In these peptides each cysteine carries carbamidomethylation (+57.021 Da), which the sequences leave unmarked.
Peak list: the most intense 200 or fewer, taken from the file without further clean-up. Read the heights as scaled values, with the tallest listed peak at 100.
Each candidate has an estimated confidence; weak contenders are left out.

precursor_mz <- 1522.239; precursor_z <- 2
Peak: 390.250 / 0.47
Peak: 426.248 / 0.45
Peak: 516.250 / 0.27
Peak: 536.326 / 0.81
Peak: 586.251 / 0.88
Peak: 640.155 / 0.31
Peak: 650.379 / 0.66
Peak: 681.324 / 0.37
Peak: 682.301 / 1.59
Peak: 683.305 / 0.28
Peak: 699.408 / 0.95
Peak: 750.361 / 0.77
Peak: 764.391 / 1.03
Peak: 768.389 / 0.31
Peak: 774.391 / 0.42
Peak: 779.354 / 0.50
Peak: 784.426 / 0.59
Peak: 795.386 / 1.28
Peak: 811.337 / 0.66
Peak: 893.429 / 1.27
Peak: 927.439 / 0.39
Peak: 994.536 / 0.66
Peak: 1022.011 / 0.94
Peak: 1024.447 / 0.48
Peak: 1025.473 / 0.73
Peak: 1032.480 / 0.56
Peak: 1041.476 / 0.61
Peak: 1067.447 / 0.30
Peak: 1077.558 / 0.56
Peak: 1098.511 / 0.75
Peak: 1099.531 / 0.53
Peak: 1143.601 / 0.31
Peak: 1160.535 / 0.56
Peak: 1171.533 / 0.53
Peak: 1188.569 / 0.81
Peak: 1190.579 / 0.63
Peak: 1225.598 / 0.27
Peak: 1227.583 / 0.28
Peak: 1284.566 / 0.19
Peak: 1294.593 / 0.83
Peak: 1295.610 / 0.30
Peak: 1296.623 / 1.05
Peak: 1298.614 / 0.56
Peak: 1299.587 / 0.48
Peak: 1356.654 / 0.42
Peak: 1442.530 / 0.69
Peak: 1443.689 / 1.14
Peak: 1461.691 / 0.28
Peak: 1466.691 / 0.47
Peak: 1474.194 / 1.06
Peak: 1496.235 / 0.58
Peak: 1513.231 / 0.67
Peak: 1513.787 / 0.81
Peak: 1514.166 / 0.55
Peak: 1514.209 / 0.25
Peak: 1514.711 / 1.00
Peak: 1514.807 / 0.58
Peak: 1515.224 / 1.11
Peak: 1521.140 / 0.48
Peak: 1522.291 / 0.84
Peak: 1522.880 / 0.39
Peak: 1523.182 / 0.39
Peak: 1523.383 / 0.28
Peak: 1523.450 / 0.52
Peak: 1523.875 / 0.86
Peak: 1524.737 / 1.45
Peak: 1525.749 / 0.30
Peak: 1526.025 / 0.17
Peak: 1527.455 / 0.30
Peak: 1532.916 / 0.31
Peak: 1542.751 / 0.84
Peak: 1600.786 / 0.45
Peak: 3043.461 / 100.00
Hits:
1. LNDLNEIDNFAIEVFAQGFENNFELK (confidence 60%)
Measured neutral mass: 3042.463 Da
Interpreted peaks: {"764.391": "y6", "893.429": "y7", "1225.598": "y10", "1296.623": "y11", "1443.689": "y12", "1542.751": "y13", "1294.593": "y22++", "927.439": "b8", "1041.476": "b9", "1188.569": "b10", "1600.786": "b14", "1524.737": "y13-H2O", "681.324": "b6-H2O", "682.301": "b6-NH3", "795.386": "b7-NH3", "1024.447": "b9-NH3", "1171.533": "b10-NH3", "1513.231": "p-H2O++", "3043.461": "p", "683.305": "b6-NH3 isotope", "1525.749": "y13-H2O isotope"}

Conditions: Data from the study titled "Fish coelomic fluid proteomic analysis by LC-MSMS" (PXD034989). Proteins were proteolysed with trypsin. The peptides were measured on timsTOF Pro.